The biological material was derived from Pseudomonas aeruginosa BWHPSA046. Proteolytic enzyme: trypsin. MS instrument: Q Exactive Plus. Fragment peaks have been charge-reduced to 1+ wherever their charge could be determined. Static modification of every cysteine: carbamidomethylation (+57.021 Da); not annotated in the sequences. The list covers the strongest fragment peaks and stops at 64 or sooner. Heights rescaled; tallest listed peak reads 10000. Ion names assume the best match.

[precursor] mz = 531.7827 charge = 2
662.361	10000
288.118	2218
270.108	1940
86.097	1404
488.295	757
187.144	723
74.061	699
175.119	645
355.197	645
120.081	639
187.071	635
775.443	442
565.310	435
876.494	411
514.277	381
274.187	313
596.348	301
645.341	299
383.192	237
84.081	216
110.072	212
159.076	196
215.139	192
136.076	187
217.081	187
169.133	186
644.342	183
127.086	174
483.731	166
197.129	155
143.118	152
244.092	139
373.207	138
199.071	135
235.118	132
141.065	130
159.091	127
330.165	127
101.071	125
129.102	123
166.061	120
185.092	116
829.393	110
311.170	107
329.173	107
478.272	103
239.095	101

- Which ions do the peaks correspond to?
  175.119,y1
274.187,y2
478.272,y4
565.310,y5
662.361,y6
775.443,y7
876.494,y8
187.071,b2
288.118,b3
270.108,b3-18
383.192,b4-18
159.076,a2
185.092,int. PS
187.144,int. TL-28
197.129,int. TL-18
199.071,int. DT-18
215.139,int. TL
217.081,int. DT
330.165,int. DTL
355.197,int. LPSG
74.061,T immonium
86.097,L/I immonium
120.081,F immonium

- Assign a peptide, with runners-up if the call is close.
  ADTLPSGFVR, high, 99%

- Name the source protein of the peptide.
  Copper transporter porin (oprC, P72121), residues 462 to 471 (other genes whose proteins hold it: 12).

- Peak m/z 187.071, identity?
  mz=187.071; ion=b2; description=the first 2 residues (AD), charge 1+

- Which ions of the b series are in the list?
  b2 and b3.